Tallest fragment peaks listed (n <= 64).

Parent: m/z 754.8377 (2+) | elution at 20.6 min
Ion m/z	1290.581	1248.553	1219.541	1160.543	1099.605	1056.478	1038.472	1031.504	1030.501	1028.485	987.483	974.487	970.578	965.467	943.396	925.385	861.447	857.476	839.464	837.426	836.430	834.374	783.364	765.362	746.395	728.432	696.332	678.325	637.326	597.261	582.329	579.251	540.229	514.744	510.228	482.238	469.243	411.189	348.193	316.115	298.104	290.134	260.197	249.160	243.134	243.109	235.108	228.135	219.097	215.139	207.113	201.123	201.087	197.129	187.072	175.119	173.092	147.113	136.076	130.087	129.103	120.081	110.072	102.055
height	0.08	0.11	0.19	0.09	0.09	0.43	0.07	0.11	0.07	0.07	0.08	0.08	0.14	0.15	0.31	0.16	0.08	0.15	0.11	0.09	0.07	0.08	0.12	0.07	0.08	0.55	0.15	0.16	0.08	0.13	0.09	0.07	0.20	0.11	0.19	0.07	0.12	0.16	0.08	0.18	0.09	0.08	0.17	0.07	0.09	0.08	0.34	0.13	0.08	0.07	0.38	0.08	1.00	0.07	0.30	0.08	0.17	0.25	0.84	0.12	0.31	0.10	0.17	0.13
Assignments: 201.087 -> y(2)-H2O, 136.076 -> Y immonium, 1056.478 -> b(10), 207.113 -> internal YA-CO, 235.108 -> internal YA, 943.396 -> b(9), 510.228 -> b(5), 1219.541 -> b(11), 110.072 -> H immonium, 925.385 -> b(9)-H2O, 678.325 -> b(7)-H2O, 696.332 -> b(7), 597.261 -> b(6), 102.055 -> E immonium, 783.364 -> b(8), 219.097 -> y(2), 1290.581 -> b(12), 348.193 -> internal LYA, 290.134 -> y(3), 1028.485 -> a(10), 482.238 -> a(5), 579.251 -> b(6)-H2O, 1038.472 -> b(10)-H2O
Interpretation: GSDIHSVSC[Carbamidomethyl]LYAEA - very strong, 99%
Modified residues: carbamidomethylation on C9 | Monoisotopic mass: 1507.6613 Da | Mass error: -0.3 ppm | Backbone bonds with an ion: 8 of 13 | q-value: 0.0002 | Precursor neutral mass: 1507.661 Da | Stretches of unproven order: G1-H5, E13-A14

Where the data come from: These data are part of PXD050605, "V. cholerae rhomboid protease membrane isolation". Taxon: Vibrio cholerae O1 biovar El Tor str. N16961. Conditions of this sample: strain: N16961; material: membrane fraction; fraction: gel band 10. The proteins underwent trypsin digestion. Acquisition instrument: Orbitrap Fusion Lumos.